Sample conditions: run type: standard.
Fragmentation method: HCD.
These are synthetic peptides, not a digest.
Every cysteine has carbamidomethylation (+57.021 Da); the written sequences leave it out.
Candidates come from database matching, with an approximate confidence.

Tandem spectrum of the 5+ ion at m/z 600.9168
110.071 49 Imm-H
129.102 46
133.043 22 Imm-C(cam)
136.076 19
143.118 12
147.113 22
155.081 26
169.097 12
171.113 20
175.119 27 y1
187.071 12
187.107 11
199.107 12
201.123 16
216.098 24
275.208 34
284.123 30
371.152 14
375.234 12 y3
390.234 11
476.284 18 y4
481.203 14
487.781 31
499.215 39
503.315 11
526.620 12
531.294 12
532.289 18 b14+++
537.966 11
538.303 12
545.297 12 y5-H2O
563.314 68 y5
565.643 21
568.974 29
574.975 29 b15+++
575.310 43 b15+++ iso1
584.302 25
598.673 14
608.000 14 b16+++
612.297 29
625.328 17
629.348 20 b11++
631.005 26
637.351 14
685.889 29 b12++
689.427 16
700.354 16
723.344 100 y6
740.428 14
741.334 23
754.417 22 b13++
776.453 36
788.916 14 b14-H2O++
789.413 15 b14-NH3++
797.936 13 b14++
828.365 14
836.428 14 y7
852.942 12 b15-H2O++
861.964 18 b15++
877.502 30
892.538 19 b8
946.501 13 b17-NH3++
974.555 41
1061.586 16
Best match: TLRHLSLAHNNIHSQVSQQLCSTSLR (prob. 99%)
Theoretical neutral mass: 2999.5472 Da
Error: +0.1 ppm
Share of listed intensity explained: 42%
Precursor neutral mass: 2999.548 Da
Order not shown by the fragments: T1-A8, H9-N11, S17-Q19, S24-L25